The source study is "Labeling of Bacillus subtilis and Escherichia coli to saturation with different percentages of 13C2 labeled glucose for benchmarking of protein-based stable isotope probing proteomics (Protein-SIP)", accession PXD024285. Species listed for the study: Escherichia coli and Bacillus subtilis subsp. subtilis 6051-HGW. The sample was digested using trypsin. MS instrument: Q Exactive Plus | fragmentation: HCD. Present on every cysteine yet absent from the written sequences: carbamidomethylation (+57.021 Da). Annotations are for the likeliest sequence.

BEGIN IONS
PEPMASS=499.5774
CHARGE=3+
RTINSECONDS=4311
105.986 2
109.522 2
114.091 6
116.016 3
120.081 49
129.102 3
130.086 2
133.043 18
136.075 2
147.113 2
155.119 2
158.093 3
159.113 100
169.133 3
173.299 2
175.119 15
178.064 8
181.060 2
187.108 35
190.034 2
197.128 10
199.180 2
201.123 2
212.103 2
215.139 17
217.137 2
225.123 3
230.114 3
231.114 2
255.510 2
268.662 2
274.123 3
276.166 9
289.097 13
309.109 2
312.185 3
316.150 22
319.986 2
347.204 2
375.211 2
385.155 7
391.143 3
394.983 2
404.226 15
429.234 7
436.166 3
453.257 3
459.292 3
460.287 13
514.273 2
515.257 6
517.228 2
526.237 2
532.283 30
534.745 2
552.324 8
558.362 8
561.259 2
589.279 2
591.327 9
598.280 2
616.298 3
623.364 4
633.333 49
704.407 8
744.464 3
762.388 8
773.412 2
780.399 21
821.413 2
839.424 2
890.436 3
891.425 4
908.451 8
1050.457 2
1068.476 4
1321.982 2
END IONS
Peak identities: 175.119 -> y1+ +R, 276.166 -> y2+ +T, 404.226 -> y3+ +Q, 532.283 -> y4+ +Q, 633.333 -> y5+ +T, 780.399 -> y6+ +F, 908.451 -> y7+ +Q, 1068.476 -> y8+ +C, 534.745 -> y8++, 187.108 -> b2+ +SV, 316.150 -> b3+ +E, 429.234 -> b4+ +I, 158.093 -> y1-NH3+, 514.273 -> y4-H2O+, 515.257 -> y4-NH3+, 616.298 -> y5-NH3+, 762.388 -> y6-H2O+, 890.436 -> y7-H2O+, 891.425 -> y7-NH3+, 526.237 -> y8-NH3++, 159.113 -> a2+, 212.103 -> internal TQ-H2O, 230.114 -> internal TQ, 274.123 -> internal IC, 289.097 -> internal CQ, 436.166 -> internal CQF, 120.081 -> immonium F, 133.043 -> immonium C(cam)
Best match: SVEICQFTQQTR
How sure: 0.99
Modified residues: only the fixed ones; Monoisotopic mass: 1495.7089 Da; Explained intensity: 71%; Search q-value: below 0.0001; Source protein: Enterobactin synthase component E (entE, Q8XBV3); Protein positions: 214-225; Precursor neutral mass: 1495.710 Da